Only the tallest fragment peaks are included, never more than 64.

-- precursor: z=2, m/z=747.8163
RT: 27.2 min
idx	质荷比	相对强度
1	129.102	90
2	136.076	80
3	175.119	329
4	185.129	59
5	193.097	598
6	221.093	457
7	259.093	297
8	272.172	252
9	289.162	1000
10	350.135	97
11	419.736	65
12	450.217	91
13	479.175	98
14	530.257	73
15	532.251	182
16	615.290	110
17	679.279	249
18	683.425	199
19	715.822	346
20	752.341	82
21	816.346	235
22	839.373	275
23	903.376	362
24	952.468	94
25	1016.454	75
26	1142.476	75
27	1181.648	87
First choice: GYEELSHM(ox)QDNR - 0.99
Modified residues: oxidation on M8; Elemental formula: C60H91N19O24S; Theoretical neutral mass: 1493.6205 Da; Precursor error: -1.6 ppm; Matched intensity: 81%; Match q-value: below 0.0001; Protein match: RNA polymerase sigma factor RpoD (rpoD, A1B9E4); Protein positions: 266-277; Measured neutral mass: 1493.618 Da; Residues whose order the peaks leave open: G1-Y2, S6-H7, Q9-D10
Fragment ions: 136.076 immonium Y | 175.119 y1 | 193.097 a2 | 221.093 b2 | 259.093 int. EE | 289.162 y2 | 350.135 b3 | 479.175 b4 | 532.251 y4 | 679.279 y5 | 715.822 p-CH4SO++ | 752.341 y6-CH4SO | 816.346 b7 | 839.373 y7-CH4SO | 903.376 y7 | 1016.454 y8 | 1142.476 b10-CH4SO

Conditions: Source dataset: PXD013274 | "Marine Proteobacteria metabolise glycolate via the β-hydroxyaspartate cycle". Sampled organism(s): Paracoccus denitrificans PD1222. Sample details: strain: PD1222; material: cells; time: mid-exponential phase; extract: SDS lysate, tryptic peptides (SP3). Cleavage enzyme: trypsin. Source instrument: Q Exactive.